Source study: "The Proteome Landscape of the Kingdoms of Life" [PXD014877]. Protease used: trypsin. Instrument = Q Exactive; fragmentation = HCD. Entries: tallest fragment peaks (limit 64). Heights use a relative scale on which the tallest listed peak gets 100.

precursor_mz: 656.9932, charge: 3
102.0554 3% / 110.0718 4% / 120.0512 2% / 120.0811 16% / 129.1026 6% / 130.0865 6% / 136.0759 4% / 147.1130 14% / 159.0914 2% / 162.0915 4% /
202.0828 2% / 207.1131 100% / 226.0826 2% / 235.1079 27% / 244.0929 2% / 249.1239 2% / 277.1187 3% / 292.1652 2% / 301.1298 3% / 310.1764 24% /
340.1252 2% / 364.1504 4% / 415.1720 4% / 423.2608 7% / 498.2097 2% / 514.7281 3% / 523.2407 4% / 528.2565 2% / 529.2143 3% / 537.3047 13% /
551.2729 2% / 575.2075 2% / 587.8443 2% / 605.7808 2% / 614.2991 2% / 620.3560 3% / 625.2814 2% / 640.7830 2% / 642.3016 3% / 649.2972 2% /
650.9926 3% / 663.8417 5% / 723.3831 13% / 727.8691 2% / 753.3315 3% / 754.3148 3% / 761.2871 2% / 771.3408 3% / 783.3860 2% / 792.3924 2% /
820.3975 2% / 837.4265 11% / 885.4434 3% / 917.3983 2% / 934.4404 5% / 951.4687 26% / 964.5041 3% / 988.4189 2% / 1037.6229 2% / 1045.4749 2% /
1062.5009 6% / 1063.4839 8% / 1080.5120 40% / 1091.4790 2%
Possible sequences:
- QASVEGAPQHNMVGLFQR, 60%
- something unlisted, 40%
Precursor neutral mass: 1967.958 Da
Marked peaks:
- imm(E), 102.0554
- imm(H), 110.0718
- imm(F), 120.0811
- y5, 620.3560
- parent-H2O+++, 650.9926
- y11++, 663.8417
- y13++, 727.8691
- y14-H2O++, 783.3860
- y14++, 792.3924
- y16++, 885.4434
- y8, 964.5041